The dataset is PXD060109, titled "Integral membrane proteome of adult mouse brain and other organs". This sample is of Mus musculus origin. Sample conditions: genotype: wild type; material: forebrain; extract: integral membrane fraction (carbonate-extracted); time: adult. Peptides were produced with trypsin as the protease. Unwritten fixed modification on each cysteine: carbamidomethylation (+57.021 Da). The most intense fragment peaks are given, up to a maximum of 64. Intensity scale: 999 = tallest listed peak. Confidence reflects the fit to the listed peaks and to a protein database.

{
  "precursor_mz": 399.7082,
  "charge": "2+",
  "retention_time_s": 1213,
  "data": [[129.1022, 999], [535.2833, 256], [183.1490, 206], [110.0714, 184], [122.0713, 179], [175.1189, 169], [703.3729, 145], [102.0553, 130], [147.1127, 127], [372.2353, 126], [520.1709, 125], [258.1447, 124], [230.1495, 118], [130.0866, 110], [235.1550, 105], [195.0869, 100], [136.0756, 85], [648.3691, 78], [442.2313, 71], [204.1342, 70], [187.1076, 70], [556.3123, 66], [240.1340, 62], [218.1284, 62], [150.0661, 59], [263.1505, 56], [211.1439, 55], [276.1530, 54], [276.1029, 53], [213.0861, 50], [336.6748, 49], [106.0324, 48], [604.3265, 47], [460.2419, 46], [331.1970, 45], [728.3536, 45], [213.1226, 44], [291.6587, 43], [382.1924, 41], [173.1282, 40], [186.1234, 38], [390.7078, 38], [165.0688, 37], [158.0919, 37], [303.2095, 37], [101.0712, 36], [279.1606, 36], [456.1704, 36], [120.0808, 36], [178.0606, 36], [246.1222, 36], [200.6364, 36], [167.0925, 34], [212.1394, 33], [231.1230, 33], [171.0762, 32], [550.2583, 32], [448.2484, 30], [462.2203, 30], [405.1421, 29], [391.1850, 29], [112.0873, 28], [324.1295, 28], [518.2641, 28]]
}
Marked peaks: 147.1127 y1 | 204.1342 y2 | 604.3265 y6 | 195.0869 b2 | 324.1295 b3 | 129.1022 y1-H2O | 130.0866 y1-NH3 | 186.1234 y2-H2O | 187.1076 y2-NH3 | 167.0925 a2 | 390.7078 parent-H2O(2+) | 102.0553 imm. E | 110.0714 imm. H
Leading candidate: GHEATVGK
ID confidence: 55%
Could also be: HGEAEKK (5%)
Different peptides fit this precursor.
Measured neutral mass: 797.402 Da